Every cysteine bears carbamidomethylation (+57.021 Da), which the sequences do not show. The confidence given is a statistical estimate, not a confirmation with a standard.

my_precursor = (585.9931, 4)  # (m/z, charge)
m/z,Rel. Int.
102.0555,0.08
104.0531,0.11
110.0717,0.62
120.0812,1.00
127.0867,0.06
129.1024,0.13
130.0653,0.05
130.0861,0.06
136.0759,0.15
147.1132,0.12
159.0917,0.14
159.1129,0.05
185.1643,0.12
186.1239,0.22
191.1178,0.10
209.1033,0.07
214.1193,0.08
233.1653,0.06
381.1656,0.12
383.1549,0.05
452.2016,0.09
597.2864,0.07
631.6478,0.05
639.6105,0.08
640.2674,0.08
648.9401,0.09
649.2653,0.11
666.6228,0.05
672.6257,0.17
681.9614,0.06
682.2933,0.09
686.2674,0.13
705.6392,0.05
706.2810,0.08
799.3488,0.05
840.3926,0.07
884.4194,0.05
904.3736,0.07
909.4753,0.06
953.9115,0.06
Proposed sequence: ASSHSTDLMEAMAMGSVEASYK with a calcium ion in place of two protons (+37.947 Da) (unlocalised), 40%
Measured neutral mass: 2339.943 Da
Matched peaks: 102.06 is immonium E; 104.05 is immonium M; 110.07 is immonium H; 129.10 is y1-18; 130.09 is y1-17; 136.08 is immonium Y; 147.11 is y1; 597.29 is y5; 686.27 is b7; 706.28 is y13^2+; 799.35 is b8

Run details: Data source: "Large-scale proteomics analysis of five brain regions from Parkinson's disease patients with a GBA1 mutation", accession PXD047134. Source organism: Homo sapiens. Sample conditions: material: brain tissue; clinical group: idiopathic Parkinson's disease. Enzymatic digestion was performed using trypsin. For these measurements the instrument was Q Exactive HF and fragmentation was done by HCD.